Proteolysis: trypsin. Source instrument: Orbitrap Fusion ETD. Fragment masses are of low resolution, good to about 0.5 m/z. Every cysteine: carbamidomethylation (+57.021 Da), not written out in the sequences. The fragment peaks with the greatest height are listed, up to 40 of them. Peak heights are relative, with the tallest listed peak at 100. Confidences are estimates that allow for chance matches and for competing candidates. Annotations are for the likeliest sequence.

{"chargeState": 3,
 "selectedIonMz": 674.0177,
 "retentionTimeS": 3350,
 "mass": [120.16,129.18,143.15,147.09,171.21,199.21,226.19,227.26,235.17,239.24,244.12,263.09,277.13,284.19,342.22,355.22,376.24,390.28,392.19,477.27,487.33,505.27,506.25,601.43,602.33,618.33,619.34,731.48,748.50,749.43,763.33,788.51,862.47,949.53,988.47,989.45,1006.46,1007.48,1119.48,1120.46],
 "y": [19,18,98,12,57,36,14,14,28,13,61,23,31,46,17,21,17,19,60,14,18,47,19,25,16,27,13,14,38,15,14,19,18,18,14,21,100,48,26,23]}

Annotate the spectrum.
y1 +K = 147.09 | y2 +P = 244.12 | y4 +NE = 487.33 | y5 +N = 601.43 | y6 +F = 748.50 | y7 +N = 862.47 | y8 +S = 949.53 | y9 +G = 1006.46 | y10 +I = 1119.48 | b2 +GL = 171.21 | b3 +L = 284.19 | b4++ +I = 199.21 | b7 +DFE = 788.51 | y1-H2O = 129.18 | y2-H2O = 226.19 | y2-NH3 = 227.26 | y3-H2O = 355.22 | y6-NH3 = 731.48 | y9-H2O = 988.47 | y9-NH3 = 989.45 | a2 = 143.15 | F immonium = 120.16 | y6 isotope = 749.43 | y9 isotope = 1007.48 | y10 isotope = 1120.46

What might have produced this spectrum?
GLLIDFEIIGSNFNNEPK
ID confidence: 99%